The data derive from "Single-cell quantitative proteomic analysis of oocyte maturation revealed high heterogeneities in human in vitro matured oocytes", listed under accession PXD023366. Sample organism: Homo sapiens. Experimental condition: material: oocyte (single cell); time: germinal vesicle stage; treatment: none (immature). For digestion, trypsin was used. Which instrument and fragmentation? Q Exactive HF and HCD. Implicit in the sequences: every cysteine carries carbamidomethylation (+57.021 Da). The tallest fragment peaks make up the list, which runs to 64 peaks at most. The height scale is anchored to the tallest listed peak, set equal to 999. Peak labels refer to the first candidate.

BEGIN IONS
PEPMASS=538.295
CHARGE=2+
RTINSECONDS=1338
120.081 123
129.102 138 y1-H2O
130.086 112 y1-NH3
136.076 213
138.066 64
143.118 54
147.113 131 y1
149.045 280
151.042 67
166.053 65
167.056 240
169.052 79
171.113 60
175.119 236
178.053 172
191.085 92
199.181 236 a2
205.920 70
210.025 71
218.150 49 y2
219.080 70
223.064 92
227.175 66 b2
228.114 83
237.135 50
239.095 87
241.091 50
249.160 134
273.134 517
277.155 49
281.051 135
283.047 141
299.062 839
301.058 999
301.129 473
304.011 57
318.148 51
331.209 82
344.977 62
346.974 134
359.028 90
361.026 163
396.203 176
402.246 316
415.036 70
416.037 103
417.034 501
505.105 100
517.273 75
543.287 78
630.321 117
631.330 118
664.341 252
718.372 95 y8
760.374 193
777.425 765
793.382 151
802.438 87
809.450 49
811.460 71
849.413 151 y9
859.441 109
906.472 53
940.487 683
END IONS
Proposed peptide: IIMGASGDLAK
Probability: 0.80
Observed mass: 1074.575 Da